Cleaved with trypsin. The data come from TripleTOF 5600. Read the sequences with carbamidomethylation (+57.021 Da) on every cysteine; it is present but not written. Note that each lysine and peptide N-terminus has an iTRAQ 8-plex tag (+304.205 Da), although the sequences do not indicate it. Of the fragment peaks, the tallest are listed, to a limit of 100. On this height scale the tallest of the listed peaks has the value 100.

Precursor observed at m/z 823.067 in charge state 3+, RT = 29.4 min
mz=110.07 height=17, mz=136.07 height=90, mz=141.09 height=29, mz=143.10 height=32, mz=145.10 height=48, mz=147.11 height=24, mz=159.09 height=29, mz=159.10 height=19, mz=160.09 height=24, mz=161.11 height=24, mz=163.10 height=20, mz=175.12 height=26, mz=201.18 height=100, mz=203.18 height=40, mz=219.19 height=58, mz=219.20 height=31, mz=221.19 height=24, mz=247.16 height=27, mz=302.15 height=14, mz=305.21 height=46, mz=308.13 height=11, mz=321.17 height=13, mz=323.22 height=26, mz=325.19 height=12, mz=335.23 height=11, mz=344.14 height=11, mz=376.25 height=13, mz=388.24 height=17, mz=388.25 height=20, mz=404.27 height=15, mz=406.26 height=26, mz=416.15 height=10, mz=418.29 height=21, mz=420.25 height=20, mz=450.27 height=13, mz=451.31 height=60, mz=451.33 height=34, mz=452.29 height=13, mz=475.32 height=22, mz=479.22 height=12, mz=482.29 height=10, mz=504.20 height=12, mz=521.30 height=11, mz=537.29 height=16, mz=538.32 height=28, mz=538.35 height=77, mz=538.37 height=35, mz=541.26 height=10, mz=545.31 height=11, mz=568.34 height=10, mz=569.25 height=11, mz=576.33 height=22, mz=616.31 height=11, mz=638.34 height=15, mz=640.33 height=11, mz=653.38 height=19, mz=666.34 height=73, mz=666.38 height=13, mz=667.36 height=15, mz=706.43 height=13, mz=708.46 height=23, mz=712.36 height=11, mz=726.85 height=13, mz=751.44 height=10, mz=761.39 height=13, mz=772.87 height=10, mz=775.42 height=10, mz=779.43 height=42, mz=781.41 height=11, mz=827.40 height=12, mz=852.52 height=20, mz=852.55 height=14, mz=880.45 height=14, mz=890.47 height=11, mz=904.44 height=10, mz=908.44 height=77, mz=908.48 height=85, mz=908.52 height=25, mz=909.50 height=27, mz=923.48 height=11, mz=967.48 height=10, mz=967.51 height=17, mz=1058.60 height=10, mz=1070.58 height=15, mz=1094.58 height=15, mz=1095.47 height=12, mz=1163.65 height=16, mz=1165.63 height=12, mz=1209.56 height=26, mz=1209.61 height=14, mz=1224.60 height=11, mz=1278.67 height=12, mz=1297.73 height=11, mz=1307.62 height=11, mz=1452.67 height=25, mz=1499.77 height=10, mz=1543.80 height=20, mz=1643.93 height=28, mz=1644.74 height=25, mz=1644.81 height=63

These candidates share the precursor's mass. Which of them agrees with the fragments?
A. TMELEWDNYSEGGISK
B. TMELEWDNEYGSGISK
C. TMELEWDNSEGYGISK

B = TMELEWDNEYGSGISK.

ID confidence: firm, 99%
Peaks accounted for:
- 136.07: immonium Y
- 308.13: YGS internal
- 406.26: b1
- 451.31: y1
- 537.29: b2
- 538.35: y2
- 638.34: a3
- 666.34: b3
- 708.46: y4
- 751.44: a4
- 779.43: b4
- 852.52: y6
- 890.47: b5-H2O
- 908.48: b5
- 1209.56: b7
- 1452.67: b9